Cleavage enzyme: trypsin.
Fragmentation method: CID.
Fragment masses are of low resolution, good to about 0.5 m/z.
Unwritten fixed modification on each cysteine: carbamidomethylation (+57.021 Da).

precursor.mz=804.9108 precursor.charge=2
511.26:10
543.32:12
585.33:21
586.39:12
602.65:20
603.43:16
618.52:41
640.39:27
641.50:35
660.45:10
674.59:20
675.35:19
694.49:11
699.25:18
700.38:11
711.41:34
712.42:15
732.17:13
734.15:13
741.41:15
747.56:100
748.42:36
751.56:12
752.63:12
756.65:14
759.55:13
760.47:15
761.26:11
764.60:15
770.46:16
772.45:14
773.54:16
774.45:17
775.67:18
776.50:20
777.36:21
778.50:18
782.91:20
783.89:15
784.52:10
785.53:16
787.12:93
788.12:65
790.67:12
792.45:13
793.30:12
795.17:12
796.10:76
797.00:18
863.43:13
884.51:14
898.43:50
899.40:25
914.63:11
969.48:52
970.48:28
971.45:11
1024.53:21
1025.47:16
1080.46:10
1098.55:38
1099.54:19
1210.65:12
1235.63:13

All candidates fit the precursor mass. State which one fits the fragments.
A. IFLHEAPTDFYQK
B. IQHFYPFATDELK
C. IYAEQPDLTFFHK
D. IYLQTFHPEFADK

The peptide is IFLHEAPTDFYQK (A).

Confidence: high
Matched peaks: 585.33 = y4 | 700.38 = y5 +D | 898.43 = y7 +PT | 969.48 = y8 +A | 1098.55 = y9 +E | 1235.63 = y10 +H | 618.52 = y10²⁺ | 511.26 = b4 | 640.39 = b5 +E | 711.41 = b6 +A | 1024.53 = b9 +PTD | 796.10 = parent-H2O²⁺ | 712.42 = b6 M+1 | 899.40 = y7 M+1 | 970.48 = y8 M+1 | 1025.47 = b9 M+1 | 1099.54 = y9 M+1